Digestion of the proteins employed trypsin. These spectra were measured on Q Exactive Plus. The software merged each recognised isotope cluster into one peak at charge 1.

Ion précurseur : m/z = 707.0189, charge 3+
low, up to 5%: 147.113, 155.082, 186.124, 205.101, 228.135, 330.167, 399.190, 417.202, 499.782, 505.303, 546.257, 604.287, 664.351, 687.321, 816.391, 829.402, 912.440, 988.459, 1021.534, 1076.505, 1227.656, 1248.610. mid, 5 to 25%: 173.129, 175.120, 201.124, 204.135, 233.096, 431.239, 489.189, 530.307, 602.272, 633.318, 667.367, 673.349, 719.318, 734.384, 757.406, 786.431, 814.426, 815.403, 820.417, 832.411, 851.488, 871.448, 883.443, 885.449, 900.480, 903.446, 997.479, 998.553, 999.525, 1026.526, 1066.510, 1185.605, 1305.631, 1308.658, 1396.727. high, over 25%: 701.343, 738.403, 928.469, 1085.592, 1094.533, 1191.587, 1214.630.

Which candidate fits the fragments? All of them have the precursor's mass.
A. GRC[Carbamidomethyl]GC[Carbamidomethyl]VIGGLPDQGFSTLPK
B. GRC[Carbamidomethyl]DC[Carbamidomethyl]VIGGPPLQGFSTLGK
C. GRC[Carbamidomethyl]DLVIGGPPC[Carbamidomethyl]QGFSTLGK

(C)

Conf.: very high, 99%
Fragment assignments:
- y1, 147.113
- int. GP, 155.082
- y2-H2O, 186.124
- y4-NH3 2+, 201.124
- y2, 204.135
- int. IGG, 228.135
- b4, 489.189
- y5, 505.303
- b5, 602.272
- a6, 673.349
- b6, 701.343
- a7, 786.431
- b7, 814.426
- y8-NH3, 820.417
- b8, 871.448
- a9, 900.480
- b9, 928.469
- y9, 997.479
- y10, 1094.533
- y11, 1191.587
- y12, 1248.610
- y13, 1305.631